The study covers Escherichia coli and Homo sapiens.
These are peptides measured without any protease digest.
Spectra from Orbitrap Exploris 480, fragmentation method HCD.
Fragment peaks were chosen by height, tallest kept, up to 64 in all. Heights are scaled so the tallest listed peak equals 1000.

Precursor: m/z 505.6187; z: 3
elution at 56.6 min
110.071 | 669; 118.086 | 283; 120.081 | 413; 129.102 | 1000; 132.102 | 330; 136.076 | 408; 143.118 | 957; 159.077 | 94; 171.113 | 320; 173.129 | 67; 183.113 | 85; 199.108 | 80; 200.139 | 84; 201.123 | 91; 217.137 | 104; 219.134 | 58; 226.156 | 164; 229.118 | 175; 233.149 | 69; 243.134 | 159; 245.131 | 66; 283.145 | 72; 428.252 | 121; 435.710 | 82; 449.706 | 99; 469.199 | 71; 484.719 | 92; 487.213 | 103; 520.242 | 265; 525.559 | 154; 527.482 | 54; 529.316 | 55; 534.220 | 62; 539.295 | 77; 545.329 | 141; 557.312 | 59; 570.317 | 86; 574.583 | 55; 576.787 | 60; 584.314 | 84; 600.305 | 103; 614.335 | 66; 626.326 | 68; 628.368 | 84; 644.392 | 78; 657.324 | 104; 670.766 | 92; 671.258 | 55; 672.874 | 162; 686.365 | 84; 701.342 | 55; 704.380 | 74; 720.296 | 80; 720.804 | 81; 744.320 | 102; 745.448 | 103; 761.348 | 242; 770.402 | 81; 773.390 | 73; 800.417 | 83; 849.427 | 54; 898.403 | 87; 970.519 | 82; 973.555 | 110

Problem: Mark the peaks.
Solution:
  118.086 y(1) +V
  545.329 y(5)
  644.392 y(6) +V
  745.448 y(7) +T
  973.555 y(9) +DI
  672.874 y(13)^2+
  171.113 b(2) +GL
  657.324 b(7)
  770.402 b(8) +I
  970.519 b(10) +TV
  229.118 y(2)-18
  143.118 a(2)
  200.139 a(3)
  428.252 int AKDI

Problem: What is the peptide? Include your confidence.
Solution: GLGDAKDITVKGLEV, high